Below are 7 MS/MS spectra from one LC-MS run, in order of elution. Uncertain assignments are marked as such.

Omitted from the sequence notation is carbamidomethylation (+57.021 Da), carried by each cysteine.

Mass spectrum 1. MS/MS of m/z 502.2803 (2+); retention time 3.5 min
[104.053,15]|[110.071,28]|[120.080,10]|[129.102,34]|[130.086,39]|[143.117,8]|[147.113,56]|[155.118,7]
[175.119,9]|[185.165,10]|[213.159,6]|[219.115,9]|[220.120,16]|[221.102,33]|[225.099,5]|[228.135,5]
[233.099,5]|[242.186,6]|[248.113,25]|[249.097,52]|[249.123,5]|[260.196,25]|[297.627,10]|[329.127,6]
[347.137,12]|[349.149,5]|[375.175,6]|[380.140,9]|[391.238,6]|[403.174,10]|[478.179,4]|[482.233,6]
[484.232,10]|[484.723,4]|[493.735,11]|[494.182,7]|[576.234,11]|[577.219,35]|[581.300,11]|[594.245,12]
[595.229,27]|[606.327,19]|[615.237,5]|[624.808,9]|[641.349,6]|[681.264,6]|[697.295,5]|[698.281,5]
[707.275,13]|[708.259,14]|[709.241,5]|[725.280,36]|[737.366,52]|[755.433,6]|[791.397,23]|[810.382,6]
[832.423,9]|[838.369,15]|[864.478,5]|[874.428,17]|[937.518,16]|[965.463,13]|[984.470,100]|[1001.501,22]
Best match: no peptide assigned

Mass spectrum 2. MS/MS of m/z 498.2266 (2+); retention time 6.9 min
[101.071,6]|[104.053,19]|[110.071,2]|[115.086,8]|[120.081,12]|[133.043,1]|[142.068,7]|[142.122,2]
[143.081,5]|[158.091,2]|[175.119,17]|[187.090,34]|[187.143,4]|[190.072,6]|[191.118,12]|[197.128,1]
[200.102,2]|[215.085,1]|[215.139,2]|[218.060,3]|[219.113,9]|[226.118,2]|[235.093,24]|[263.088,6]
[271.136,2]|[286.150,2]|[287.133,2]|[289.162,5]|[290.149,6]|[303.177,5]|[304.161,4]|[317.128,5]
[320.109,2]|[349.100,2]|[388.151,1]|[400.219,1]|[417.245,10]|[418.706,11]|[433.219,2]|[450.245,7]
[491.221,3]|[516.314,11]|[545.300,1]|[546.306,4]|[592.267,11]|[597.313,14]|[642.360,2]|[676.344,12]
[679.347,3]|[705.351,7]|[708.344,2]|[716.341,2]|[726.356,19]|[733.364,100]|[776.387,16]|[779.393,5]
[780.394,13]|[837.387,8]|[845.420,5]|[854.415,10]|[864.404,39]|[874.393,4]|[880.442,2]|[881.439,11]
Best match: unknown

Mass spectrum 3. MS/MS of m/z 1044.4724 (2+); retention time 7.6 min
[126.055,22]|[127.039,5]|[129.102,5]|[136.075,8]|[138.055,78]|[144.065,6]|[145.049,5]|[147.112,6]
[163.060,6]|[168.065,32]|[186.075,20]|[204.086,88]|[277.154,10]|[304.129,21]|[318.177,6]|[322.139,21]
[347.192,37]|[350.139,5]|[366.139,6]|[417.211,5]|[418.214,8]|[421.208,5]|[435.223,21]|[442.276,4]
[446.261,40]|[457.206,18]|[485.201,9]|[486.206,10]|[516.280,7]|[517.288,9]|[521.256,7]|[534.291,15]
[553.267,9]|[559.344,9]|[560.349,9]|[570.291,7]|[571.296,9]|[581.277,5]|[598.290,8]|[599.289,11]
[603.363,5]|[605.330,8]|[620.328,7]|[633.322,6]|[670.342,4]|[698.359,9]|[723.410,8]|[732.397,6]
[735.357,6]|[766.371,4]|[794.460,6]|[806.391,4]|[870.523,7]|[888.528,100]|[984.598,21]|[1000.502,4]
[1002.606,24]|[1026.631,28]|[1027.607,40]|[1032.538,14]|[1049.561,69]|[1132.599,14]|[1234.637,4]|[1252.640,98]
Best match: unknown

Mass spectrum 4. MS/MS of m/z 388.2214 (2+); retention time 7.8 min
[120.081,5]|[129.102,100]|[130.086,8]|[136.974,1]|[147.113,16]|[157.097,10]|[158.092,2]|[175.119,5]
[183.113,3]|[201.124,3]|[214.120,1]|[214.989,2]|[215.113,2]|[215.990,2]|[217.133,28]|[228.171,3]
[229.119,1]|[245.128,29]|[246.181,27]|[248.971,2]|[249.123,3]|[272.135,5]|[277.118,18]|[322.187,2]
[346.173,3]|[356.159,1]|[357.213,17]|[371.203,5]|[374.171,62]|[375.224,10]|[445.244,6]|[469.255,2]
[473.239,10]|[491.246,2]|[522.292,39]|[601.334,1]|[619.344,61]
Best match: GVPFEVK
Confidence: 0.90
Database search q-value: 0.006
Fragment matches:
120.081  imm(F)
129.102  a2
130.086  y1-NH3
147.113  y1
157.097  b2
201.124  int. EV-CO
217.133  int. PF-CO
228.171  y2-H2O
229.119  int. EV
245.128  int. PF
246.181  y2
249.123  int. FE-CO
277.118  int. FE
356.159  int. PFE-H2O
357.213  y3-H2O
374.171  int. PFE
375.224  y3
473.239  int. VPFE
522.292  y4
601.334  y5-H2O
619.344  y5

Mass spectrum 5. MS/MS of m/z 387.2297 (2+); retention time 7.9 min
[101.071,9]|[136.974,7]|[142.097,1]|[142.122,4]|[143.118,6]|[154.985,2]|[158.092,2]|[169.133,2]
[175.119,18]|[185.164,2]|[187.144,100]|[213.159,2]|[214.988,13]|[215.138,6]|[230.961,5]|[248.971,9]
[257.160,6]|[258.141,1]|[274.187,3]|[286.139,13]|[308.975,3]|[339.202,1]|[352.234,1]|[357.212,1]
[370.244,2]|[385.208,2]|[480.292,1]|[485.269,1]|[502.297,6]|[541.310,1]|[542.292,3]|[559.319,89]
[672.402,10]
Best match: TLGDLVR
Confidence: 0.85
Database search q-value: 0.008
Fragment matches:
158.092  y1-NH3
175.119  y1
185.164  int. LV-CO
187.144  a2
213.159  int. LV
215.138  b2
257.160  y2-NH3
274.187  y2
286.139  int. LGD
370.244  y3-NH3
385.208  int. GDLV
485.269  y4-NH3
502.297  y4
541.310  y5-H2O
542.292  y5-NH3
559.319  y5
672.402  y6

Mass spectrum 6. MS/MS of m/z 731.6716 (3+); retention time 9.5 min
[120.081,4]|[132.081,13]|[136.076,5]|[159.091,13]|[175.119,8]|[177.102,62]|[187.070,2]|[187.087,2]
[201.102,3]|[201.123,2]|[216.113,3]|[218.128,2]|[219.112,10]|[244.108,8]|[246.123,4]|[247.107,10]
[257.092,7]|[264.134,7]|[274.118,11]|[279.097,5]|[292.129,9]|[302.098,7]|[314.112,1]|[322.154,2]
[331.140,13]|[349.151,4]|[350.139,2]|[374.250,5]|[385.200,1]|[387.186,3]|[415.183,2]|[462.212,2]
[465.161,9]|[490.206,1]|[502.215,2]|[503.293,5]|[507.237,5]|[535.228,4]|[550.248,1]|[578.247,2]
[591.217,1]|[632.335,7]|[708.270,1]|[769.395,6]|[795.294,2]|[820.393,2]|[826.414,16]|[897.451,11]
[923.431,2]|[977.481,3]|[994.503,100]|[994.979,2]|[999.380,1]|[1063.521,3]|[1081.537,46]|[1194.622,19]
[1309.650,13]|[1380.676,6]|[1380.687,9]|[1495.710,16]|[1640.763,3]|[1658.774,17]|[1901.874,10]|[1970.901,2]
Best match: unassigned

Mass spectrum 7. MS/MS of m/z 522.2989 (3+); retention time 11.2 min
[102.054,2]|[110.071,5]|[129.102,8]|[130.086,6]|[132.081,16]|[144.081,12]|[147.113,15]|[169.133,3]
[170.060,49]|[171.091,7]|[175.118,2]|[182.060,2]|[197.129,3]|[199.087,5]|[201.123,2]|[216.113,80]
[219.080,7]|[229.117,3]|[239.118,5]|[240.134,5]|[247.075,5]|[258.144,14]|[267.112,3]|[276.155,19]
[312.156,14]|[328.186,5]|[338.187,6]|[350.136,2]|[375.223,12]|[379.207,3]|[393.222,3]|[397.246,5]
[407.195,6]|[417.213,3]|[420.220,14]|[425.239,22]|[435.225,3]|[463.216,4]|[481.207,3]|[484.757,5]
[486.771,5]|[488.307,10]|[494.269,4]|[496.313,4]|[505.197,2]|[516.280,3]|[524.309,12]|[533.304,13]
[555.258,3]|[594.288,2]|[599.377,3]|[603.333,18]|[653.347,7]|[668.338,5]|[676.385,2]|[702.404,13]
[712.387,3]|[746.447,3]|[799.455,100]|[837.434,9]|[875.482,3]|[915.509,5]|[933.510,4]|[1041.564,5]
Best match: AGIHPLSLGSVLSASR
Confidence: 0.80
Fragment matches:
110.071  imm(H)
175.118  y1
379.207  b4
420.220  y4
516.280  y5-NH3
533.304  y5
676.385  b7
915.509  b10-H2O
933.510  b10

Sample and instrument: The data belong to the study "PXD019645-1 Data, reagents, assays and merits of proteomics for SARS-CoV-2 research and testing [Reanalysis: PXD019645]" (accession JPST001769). The data also served to build spectral libraries for DIA and PRM assays of SARS-CoV-2 proteins. Cell line proteomes, likely fractionated for deep coverage and in part stable isotope labelled; LC-MS/MS on Orbitrap Fusion Lumos; reprocessed with MaxQuant. The digesting enzyme was trypsin. The experiment used Orbitrap Fusion Lumos as its mass spectrometer.